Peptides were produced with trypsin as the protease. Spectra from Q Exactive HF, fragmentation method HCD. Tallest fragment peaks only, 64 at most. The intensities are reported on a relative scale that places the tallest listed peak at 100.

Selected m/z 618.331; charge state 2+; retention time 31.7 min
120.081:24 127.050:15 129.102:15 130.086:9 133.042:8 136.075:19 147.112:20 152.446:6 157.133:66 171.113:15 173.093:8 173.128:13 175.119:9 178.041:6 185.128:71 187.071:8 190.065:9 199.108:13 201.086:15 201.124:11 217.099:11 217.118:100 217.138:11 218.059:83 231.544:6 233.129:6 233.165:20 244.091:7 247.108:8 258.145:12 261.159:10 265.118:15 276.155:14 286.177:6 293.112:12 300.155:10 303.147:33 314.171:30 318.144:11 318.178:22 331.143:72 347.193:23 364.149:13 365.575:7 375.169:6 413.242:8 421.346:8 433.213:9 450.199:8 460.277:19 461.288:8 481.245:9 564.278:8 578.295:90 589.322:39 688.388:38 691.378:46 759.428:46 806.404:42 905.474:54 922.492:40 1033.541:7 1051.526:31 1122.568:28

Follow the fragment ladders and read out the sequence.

The neutral mass calculated from the precursor m/z 618.331 and charge 2+ is 1234.647 Da.

The y ions, taken from the C-terminus, build up from water plus a proton (19.018):
y1 147.112: +128.094 = K
y2 276.155: +129.043 = E
y3 347.193: +71.038 = A
y4 460.277: +113.084 = L/I
y5 589.322: +129.045 = E
y6 688.388: +99.066 = V
y7 759.428: +71.040 = A
y8 922.492: +163.064 = Y
y9 1051.526: +129.034 = E
y10 1122.568: +71.042 = A
Remainder from the last y ion to MH+: 113.09 = L/I

Here is the b series, read from the N-terminus and starting from a proton (1.007):
b2 185.128: +184.121 = a gap that could be A + L/I
b3 314.171: +129.043 = E

So the match is LAEYAVELAEK, and its mass works out to 1234.645 Da. Caveat: nothing in these steps tells L from I.

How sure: high, 99%
Fragment matches: 129.102 (y1-H2O); 130.086 (y1-NH3); 136.075 (Imm-Y); 147.112 (y1); 157.133 (a2); 185.128 (b2); 258.145 (y2-H2O); 276.155 (y2); 286.177 (a3); 300.155 (int(AVE)); 314.171 (b3); 347.193 (y3); 364.149 (int(AEY)); 413.242 (int(AVEL)); 460.277 (y4); 589.322 (y5); 688.388 (y6); 759.428 (y7); 922.492 (y8); 1051.526 (y9); 1122.568 (y10)